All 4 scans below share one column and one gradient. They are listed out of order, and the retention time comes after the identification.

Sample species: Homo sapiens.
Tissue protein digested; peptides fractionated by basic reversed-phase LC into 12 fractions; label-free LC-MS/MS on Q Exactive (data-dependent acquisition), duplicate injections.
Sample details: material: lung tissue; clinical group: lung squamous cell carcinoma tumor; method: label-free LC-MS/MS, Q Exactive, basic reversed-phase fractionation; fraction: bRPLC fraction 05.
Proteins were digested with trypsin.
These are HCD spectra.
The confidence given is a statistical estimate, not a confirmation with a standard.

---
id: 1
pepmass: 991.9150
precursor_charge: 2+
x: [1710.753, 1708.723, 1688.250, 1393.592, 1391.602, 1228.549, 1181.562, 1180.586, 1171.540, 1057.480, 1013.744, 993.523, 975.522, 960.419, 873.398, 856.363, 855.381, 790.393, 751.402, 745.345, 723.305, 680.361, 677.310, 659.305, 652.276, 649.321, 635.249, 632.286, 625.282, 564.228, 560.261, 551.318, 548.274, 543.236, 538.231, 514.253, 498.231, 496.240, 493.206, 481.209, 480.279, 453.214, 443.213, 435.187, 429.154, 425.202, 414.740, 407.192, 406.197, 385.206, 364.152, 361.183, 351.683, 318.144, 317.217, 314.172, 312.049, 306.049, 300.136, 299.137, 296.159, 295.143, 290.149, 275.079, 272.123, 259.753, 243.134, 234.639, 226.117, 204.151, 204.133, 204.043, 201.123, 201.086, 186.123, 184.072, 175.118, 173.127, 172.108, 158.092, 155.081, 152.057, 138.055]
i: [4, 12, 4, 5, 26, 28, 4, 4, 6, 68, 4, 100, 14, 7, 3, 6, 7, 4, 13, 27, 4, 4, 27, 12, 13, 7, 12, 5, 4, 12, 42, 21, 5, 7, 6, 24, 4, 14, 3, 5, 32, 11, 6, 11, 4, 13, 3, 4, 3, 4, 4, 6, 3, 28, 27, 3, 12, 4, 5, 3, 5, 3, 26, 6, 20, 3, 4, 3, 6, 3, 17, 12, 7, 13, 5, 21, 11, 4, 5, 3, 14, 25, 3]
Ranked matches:
1) [+43.0058]-C[+57.0215]APGYYGNPSQGQPC[+57.0215]QR - secure, 99%
Peak labels: {"y9": 1057.480, "y4": 560.261, "int. PGY": 318.144, "y11": 1228.549, "y6": 745.345, "y12": 1391.602, "b1": 204.043, "y15": 1708.723, "y1": 175.118, "y4-NH3": 543.236, "y8": 960.419, "int. APG": 226.117, "int. PGYYG": 538.231, "y7-NH3": 856.363, "b2": 275.079, "y10": 1171.540, "int. PGYY": 481.209, "b4": 429.154, "int. PSQGQ": 498.231, "y7": 873.398, "int. NPS": 299.137, "y1-NH3": 158.092}
tR = 21.7 min

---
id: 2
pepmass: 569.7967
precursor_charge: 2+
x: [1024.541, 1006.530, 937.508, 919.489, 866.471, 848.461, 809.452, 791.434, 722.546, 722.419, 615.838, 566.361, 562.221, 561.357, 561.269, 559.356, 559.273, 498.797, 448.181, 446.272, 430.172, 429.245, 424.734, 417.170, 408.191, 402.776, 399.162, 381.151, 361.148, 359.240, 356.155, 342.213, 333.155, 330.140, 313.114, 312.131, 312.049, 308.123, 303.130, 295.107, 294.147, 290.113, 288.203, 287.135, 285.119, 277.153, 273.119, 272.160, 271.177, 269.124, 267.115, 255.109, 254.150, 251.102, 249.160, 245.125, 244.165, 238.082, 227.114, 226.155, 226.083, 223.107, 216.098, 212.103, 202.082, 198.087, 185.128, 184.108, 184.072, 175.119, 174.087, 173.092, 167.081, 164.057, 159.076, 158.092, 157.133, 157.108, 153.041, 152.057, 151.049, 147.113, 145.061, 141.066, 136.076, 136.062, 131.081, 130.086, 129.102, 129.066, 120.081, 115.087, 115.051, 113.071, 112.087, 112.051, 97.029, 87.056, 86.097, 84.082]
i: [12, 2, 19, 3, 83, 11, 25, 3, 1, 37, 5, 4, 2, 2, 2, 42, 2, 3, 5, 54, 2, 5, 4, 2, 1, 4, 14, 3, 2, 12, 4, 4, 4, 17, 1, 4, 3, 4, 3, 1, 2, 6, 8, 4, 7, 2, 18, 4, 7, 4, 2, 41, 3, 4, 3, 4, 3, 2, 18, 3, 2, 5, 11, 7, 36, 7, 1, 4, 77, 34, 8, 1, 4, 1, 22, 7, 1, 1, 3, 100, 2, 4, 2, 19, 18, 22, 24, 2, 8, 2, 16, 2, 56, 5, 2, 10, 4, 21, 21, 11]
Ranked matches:
1) [+43.0058]-ASAGSYISALR - secure, 99%
Peak labels: {"y8": 866.471, "b2-H2O": 184.072, "b1": 115.051, "y4": 446.272, "y5": 559.356, "b3-H2O": 255.109, "y6": 722.419, "b2": 202.082, "y1": 175.119, "y7": 809.452, "int. SA-CO": 131.081, "int. SA": 159.076, "imm(L/I)": 86.097, "a1": 87.056, "y9": 937.508, "int. SA-H2O": 141.066, "imm(Y)": 136.076, "b3": 273.119, "b4": 330.140, "b5-H2O": 399.162, "y3": 359.240, "y10": 1024.541, "int. SAG": 216.098, "y8-H2O": 848.461, "a2": 174.087, "y2": 288.203, "y2-NH3": 271.177, "y1-NH3": 158.092, "int. SAG-H2O": 198.087, "int. GSY-H2O": 290.113, "y4-NH3": 429.245, "int. SY-CO": 223.107, "y8-H2O++": 424.734, "int. ISA": 272.160, "a3": 245.125, "int. SY": 251.102, "int. GSY": 308.123, "b4-H2O": 312.131, "y3-NH3": 342.213, "y7-H2O": 791.434, "int. ISA-H2O": 254.150, "int. YI-CO": 249.160, "int. SAGS": 303.130, "y10-H2O": 1006.530, "int. AG": 129.066, "b5": 417.170, "int. GS": 145.061, "b6-H2O": 562.221, "imm(R-NH3)": 112.087, "int. YI": 277.153, "y1-H2O": 157.108, "int. AL": 185.128, "int. AL-CO": 157.133}
tR = 40.9 min

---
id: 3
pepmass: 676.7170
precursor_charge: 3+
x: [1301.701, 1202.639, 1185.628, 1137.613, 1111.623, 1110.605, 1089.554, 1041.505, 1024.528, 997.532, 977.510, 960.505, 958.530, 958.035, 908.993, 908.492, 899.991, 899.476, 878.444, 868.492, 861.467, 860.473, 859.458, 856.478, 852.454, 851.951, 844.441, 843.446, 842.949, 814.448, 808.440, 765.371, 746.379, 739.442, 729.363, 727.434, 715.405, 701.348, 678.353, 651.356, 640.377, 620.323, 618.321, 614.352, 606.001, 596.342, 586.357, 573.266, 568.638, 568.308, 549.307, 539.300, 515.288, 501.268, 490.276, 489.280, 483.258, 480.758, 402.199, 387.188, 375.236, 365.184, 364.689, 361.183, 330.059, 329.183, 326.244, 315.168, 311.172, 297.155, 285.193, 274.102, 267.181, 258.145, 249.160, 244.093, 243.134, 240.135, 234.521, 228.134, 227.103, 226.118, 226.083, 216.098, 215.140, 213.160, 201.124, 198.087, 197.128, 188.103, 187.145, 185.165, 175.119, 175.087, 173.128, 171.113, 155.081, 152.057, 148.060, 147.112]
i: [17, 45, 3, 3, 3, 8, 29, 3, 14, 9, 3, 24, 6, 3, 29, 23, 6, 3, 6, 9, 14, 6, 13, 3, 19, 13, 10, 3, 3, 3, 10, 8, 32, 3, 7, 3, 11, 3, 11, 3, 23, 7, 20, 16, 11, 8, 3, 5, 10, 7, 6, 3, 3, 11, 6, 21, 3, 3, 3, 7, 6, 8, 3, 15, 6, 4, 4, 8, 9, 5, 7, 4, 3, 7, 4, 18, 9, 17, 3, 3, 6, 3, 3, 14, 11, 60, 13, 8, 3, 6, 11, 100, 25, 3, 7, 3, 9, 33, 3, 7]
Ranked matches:
1) LVLSGEKVLETLQEKGER - secure, 99%
Peak labels: {"a2": 185.165, "b2": 213.160, "y10": 1202.639, "y6": 746.379, "y16++ iso1": 908.993, "y9": 1089.554, "y1": 175.119, "y8": 960.505, "y16++": 908.492, "y4": 489.280, "y5": 618.321, "y15++ iso1": 852.454, "int. EK-H2O": 240.135, "y11": 1301.701, "y3": 361.183, "y7": 859.458, "y15++": 851.951, "int. LS": 201.124, "int. TL": 215.140, "y12++": 715.405, "int. TL-CO": 187.145, "y16+++": 606.001, "y15+++ iso1": 568.638, "y14++": 808.440, "int. LE": 243.134, "y6-NH3++": 365.184, "int. GEK": 315.168, "int. LSGE": 387.188, "int. LS-CO": 173.128, "int. EK": 258.145, "y15+++": 568.308, "y17++ iso1": 958.530, "int. GEK-H2O": 297.155, "b3": 326.244, "int. SGE": 274.102, "y17++": 958.035, "y15-NH3++": 843.446, "y8++": 480.758, "int. TL-H2O": 197.128, "y11++": 651.356, "b7": 727.434, "y6-H2O++": 364.689, "int. SGEK": 402.199, "y15-H2O++": 842.949}
tR = 34.4 min

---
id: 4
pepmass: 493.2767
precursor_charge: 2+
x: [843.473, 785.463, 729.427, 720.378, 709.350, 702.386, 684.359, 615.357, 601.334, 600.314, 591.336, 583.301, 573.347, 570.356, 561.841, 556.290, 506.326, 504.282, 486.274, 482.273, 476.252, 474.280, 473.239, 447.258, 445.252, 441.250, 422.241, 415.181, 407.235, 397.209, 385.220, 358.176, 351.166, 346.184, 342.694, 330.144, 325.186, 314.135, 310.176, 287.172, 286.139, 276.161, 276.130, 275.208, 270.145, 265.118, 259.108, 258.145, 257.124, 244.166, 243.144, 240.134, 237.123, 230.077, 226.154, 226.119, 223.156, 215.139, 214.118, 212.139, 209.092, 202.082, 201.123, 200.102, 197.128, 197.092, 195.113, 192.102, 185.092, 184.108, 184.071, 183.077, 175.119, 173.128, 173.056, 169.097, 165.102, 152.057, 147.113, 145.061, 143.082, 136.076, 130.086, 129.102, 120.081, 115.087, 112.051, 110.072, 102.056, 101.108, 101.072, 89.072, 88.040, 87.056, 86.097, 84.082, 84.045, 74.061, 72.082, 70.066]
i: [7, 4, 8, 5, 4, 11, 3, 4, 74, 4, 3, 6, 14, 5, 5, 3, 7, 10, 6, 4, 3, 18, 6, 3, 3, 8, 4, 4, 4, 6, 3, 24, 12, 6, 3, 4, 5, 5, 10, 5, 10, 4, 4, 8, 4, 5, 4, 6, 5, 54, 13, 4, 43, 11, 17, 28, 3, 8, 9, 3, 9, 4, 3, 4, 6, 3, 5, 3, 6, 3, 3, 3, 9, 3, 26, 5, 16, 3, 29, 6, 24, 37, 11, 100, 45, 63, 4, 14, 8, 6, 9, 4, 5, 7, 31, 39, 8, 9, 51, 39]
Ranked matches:
1) [+43.0058]-VNKPPYPK - secure, 99%
Peak labels: {"y1-H2O": 129.102, "y5": 601.334, "a1": 115.087, "y2": 244.166, "imm(V)": 72.082, "imm(P)": 70.066, "imm(K-NH3)": 84.082, "imm(Y)": 136.076, "y1": 147.113, "b1": 143.082, "int. PPY": 358.176, "y2-H2O": 226.154, "y1-NH3": 130.086, "y4": 504.282, "y6": 729.427, "y7": 843.473, "imm(N)": 87.056, "y4-H2O": 486.274, "imm(K)": 101.108, "b2": 257.124, "y7++": 422.241, "b4": 482.273, "b3": 385.220}
tR = 17.8 min